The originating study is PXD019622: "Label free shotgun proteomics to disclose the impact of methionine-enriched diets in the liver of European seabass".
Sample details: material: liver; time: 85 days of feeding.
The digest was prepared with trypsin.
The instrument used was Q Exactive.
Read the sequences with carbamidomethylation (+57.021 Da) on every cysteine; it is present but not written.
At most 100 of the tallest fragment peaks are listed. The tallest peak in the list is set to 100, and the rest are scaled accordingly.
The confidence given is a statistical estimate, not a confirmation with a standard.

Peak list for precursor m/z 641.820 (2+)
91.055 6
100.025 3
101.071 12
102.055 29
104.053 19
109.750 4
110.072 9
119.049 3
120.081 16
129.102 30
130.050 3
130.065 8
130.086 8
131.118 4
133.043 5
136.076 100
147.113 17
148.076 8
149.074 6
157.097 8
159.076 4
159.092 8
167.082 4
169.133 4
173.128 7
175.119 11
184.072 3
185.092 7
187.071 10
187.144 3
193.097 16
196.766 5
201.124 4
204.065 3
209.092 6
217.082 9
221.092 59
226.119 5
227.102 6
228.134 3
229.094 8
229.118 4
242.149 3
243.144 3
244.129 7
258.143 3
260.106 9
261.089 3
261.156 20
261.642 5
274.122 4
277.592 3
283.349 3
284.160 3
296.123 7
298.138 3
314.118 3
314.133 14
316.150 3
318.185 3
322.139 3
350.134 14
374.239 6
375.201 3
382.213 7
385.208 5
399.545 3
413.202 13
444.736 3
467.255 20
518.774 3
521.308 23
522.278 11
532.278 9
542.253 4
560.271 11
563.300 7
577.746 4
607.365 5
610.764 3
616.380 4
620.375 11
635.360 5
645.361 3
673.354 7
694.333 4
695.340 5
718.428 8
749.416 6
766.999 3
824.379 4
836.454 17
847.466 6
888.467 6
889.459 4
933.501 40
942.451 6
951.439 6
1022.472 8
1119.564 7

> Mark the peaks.
m/z 147.113: y1 +K
m/z 261.156: y2 +N
m/z 374.239: y3 +I
m/z 521.308: y4 +F
m/z 620.375: y5 +V
m/z 749.416: y6 +E
m/z 836.454: y7 +S
m/z 933.501: y8 +P
m/z 467.255: y8++
m/z 1119.564: y10 +GE
m/z 221.092: b2 +YG
m/z 350.134: b3 +E
m/z 1022.472: b9
m/z 129.102: y1-H2O
m/z 130.086: y1-NH3
m/z 243.144: y2-H2O
m/z 244.129: y2-NH3
m/z 193.097: a2
m/z 322.139: a3
m/z 157.097: int PS-CO
m/z 159.076: int GE-CO
m/z 167.082: int PS-H2O
m/z 185.092: int PS
m/z 187.071: int GE
m/z 201.124: int EV-CO
m/z 209.092: int EP-H2O
m/z 217.082: int SE
m/z 227.102: int EP
m/z 228.134: int IN
m/z 229.118: int EV
m/z 296.123: int EPS-H2O
m/z 298.138: int SEV-H2O
m/z 314.133: int EPS
m/z 316.150: int SEV
m/z 375.201: int FIN
m/z 413.202: int PSEV
m/z 560.271: int PSEVF
m/z 673.354: int PSEVFI
m/z 102.055: immonium E
m/z 120.081: immonium F
m/z 136.076: immonium Y

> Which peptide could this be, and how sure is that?
YGEPSEVFINK - 0.99

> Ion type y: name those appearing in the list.
y1, y2, y3, y4, y5, y6, y7, y8 and y10.

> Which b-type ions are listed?
b2, b3 and b9.